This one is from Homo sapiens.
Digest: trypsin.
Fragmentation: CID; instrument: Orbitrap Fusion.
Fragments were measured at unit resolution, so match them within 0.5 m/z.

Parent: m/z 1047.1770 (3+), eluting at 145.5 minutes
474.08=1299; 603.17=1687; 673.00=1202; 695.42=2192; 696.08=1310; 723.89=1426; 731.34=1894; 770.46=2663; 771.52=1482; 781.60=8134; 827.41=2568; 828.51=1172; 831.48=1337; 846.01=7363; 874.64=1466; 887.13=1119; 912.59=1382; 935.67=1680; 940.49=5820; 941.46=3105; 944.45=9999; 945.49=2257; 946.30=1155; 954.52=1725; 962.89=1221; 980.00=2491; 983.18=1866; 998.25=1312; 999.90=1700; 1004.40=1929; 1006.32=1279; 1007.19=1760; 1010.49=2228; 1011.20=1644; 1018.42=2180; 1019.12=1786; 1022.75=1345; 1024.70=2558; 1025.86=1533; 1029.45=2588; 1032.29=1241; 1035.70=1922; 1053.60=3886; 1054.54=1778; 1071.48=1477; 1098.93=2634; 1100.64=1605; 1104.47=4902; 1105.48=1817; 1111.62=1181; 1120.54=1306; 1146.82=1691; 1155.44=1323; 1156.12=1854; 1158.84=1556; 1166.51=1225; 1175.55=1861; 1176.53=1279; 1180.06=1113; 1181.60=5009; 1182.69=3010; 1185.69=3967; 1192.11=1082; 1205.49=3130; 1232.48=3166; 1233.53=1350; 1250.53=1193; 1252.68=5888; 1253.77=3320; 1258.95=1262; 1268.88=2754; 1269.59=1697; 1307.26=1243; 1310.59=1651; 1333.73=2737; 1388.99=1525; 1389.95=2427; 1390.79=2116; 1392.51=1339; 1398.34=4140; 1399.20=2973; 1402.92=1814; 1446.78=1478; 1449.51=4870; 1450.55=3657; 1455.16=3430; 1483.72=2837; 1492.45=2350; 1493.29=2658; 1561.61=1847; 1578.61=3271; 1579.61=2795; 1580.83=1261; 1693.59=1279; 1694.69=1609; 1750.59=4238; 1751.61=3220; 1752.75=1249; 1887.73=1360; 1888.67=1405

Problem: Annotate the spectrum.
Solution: 474.08 y4, 603.17 y5, 731.34 y6, 944.45 y9, 1104.47 y10, 1175.55 y11, 1232.48 y12, 1392.51 y13, 1449.51 y14, 1578.61 y15, 1693.59 y16, 1750.59 y17, 1887.73 y18, 980.00 y19 2+, 1100.64 y21 2+, 1185.69 y23 2+, 1250.53 y24 2+, 770.46 b5, 827.41 b6, 940.49 b7, 1053.60 b8, 1181.60 b9, 1252.68 b10, 695.42 b11 2+, 1446.78 b12, 723.89 b12 2+, 781.60 b13 2+, 846.01 b14 2+, 874.64 b15 2+, 954.52 b16 2+, 983.18 b17 2+, 1018.42 b18 2+, 1098.93 b19 2+, 1155.44 b21 2+, 1205.49 b22 2+, 1333.73 b24 2+, 1398.34 b25 2+, 1455.16 b26 2+, 771.52 b5 isotope, 828.51 b6 isotope, 941.46 b7 isotope, 945.49 y9 isotope, 1054.54 b8 isotope, 1105.48 y10 isotope, 1176.53 y11 isotope, 1182.69 b9 isotope, 1233.53 y12 isotope, 1253.77 b10 isotope, 1450.55 y14 isotope, 1579.61 y15 isotope, 1694.69 y16 isotope, 1751.61 y17 isotope, 1888.67 y18 isotope

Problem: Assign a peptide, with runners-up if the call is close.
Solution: [+229.1629]-LGQLEGLLQAHGDEGC[+57.0215]GAC[+57.0215]GGVQEELGR
Certainty: very strong
Close rivals: none close

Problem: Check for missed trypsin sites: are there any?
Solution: The peptide contains none.

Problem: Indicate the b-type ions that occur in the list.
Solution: b5, b6, b7, b8, b9, b10, b11, b12, b13, b14, b15, b16, b17, b18, b19, b21, b22, b24, b25 and b26.